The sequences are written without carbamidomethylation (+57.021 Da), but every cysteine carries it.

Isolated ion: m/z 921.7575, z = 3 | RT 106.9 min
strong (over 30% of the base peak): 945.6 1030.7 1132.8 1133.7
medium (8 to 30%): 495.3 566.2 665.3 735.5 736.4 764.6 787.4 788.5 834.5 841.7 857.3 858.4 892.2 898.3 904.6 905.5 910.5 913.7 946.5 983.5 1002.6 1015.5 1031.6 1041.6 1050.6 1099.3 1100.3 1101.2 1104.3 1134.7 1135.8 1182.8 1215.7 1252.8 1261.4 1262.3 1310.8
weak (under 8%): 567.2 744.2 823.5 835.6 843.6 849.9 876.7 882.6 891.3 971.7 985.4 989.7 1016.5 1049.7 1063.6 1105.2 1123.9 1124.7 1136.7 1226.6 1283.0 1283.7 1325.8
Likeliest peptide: IITVEDHYPEGGLGEAVCSAVACCR
Confidence: 90%
Also possible: none
Modifications: only the fixed ones; Chemical formula: C115H183N33O40S3; Calculated monoisotopic mass: 2762.2462 Da; Precursor error: +1.6 ppm; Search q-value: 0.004; Neutral mass: 2762.251 Da
Fragment matches:
y4	566.2
b16++	841.7
y8	983.5
y5	665.3
y3	495.3
b17++	891.3
y7	823.5
y4 iso1	567.2
y24++	1325.8
a11	1226.6

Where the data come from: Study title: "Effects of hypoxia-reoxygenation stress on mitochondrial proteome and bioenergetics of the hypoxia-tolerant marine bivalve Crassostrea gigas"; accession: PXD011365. Origin (species): Magallana gigas. The study asks how hypoxia-reoxygenation stress changes mitochondrial function and the mitochondrial proteome and phosphoproteome of the hypoxia-tolerant Pacific oyster. Gill mitochondria from oysters exposed to normoxia (control), 24 h hypoxia, or hypoxia followed by 1 h reoxygenation were analysed. Total mitochondrial proteome (n=3 per condition) and phosphoprotein-enriched fractions (n=5 per condition) were measured. The sample: material: gill mitochondria; extract: phosphoprotein-enriched mitochondrial proteins. Proteins were proteolysed with trypsin. Dissociation method: CID. Fragment m/z values are accurate only to about 0.5.